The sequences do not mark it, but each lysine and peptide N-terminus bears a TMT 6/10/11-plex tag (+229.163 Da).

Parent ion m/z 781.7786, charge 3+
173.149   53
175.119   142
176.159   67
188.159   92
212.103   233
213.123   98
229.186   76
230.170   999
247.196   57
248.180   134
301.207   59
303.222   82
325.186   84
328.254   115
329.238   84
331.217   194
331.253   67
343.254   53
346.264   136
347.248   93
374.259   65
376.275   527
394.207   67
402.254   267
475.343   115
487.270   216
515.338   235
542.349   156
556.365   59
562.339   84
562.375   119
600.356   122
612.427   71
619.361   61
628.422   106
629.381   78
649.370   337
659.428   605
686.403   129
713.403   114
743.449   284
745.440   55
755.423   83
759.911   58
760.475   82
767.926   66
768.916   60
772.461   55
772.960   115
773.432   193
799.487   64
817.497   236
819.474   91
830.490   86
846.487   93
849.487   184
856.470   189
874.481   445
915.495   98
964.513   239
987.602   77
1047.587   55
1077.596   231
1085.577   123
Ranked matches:
#1 AAGLSGSTPNLSAGLGTPSVK | 99%
PTMs: only the fixed ones
Error: -3.0 ppm
Matched intensity: 49%
Bond coverage: 14 of 20
Protein: Protein tramtrack, beta isoform (ttk, P17789)
Taxon: Drosophila melanogaster
Precursor neutral mass: 2342.314 Da
Order not shown by the fragments: A2-L4, P9-N10, L11-A13, G14-L15
What each peak is:
230.170  cleaved tag
659.428  y4
376.275  y1
874.481  b8
743.449  y5-NH3
817.497  y6
773.432  b7
856.470  b8-H2O
542.349  b4
686.403  b6
1085.577  b10
562.375  y3
475.343  y2
846.487  a8
325.186  PNL internal
755.423  b7-H2O
760.475  y5
629.381  b5
987.602  y8
799.487  y6-H2O
301.207  b1
745.440  a7

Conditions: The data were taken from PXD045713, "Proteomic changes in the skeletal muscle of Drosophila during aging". This one is from Drosophila melanogaster. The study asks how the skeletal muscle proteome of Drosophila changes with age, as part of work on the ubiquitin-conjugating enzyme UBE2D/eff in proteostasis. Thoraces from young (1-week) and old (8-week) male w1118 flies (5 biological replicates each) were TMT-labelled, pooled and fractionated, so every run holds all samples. Experimental condition: run type: fraction series; strain: w1118; material: thorax (skeletal muscle), male; mixed conditions: age 1 week and 8 weeks; fraction: 1. Proteolysis was carried out with trypsin. For these measurements the instrument was Orbitrap Fusion and fragmentation was done by HCD.